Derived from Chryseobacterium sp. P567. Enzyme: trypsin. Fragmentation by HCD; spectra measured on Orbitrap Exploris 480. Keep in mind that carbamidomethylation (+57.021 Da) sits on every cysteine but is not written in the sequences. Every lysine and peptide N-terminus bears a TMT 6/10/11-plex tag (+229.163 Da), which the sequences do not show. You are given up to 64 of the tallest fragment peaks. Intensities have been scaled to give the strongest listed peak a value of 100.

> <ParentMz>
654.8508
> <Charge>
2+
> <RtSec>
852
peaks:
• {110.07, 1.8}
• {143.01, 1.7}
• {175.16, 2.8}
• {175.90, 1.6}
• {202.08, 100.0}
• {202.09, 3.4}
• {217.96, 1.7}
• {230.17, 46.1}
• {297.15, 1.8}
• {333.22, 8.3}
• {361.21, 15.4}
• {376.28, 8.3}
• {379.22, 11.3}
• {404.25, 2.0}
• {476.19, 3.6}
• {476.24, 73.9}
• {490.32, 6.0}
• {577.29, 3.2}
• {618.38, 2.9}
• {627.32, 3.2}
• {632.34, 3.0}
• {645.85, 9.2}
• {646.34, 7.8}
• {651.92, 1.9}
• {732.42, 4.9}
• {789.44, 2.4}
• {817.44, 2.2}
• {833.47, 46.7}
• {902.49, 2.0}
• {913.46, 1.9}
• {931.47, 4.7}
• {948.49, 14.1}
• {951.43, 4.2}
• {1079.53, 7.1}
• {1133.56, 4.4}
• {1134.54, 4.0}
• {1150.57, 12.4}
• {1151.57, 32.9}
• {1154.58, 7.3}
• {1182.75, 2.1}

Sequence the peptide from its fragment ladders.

The precursor appears at m/z 654.8508 with charge 2+; its neutral mass is 1307.687 Da.

y series from the C-terminal end, starting value H2O + H+ (19.018):
y1 376.28: +357.26 = K(+229.16)
y2 490.32: +114.04 = N
y3 618.38: +128.06 = Q
y4 732.42: +114.04 = N
y5 833.47: +101.05 = T
y6 948.49: +115.02 = a gap consistent with D
Gap from the last y ion to MH+: 360.20 = M with the terminal +229.16

b fragments, read from the N-terminus, starting with one proton (1.007):
b1 361.21: +360.20 = M with the terminal +229.16
b2 476.24: +115.03 = a gap consistent with D
b3 577.29: +101.05 = T

Putting the steps together: M[gap 115.03]TNQNK. This is not a full sequence.

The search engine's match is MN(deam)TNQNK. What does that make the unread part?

The gap of 115.03 is N(deam), calculated 115.027.
Peptide mass: 1307.691 Da (calculated).

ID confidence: 0.99
Marked peaks: tag ion = 230.17 | a1 = 333.22 | b1 = 361.21 | y1 = 376.28 | b2 = 476.24 | y2 = 490.32 | b3 = 577.29 | y3 = 618.38 | p-H2O²⁺ = 645.85 | p-NH3²⁺ = 646.34 | y4 = 732.42 | y5 = 833.47 | y6-NH3 = 931.47 | y6 = 948.49